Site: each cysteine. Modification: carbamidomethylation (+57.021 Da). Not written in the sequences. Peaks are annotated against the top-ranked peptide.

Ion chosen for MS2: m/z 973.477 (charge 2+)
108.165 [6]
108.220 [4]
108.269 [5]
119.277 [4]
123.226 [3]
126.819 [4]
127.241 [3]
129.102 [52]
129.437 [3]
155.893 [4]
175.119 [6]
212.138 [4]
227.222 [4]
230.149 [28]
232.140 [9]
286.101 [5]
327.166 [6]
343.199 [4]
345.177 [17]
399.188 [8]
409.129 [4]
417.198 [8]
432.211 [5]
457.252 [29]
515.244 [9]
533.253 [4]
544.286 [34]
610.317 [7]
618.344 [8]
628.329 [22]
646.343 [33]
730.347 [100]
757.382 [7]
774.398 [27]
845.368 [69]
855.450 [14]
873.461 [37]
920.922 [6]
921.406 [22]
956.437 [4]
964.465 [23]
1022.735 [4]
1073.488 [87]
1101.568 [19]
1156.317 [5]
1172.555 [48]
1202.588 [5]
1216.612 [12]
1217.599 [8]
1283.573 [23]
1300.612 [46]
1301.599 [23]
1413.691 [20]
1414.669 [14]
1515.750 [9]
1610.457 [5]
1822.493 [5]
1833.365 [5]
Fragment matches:
175.12  y1
212.14  b2-18
230.15  b2
232.14  y2
327.17  b3-18
343.20  internal TIQ
345.18  b3
417.20  internal DSTI
432.21  b4
457.25  y4
515.24  b5-18
533.25  b5
544.29  y5
618.34  a6
628.33  b6-18
646.34  b6
730.35  y7
757.38  b7-17
774.40  b7
845.37  y8
855.45  b8-18
873.46  b8
964.47  p-18^2
1073.49  y10
1101.57  b10
1172.56  y11
1216.61  b11
1283.57  y12-17
1300.61  y12
1413.69  y13
Interpretation: TKDSTIQVVEN[Deamidated]GESPQGR
Match confidence: very strong, 99%
Chemical formula: C79H132N24O33
Calculated monoisotopic mass: 1944.9389 Da
Explained intensity: 77%
Cleavages seen: 13 of 17
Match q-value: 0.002
Species: Felis catus

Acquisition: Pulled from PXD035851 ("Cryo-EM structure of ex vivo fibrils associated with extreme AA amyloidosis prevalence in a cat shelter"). Organism(s): Felis catus. Recorded for this sample: strain: domestic short hair; material: kidney; health: AA amyloidosis with renal failure; setting: animal shelter. Proteolytic enzyme: trypsin. Spectra were recorded on Q Exactive using HCD fragmentation.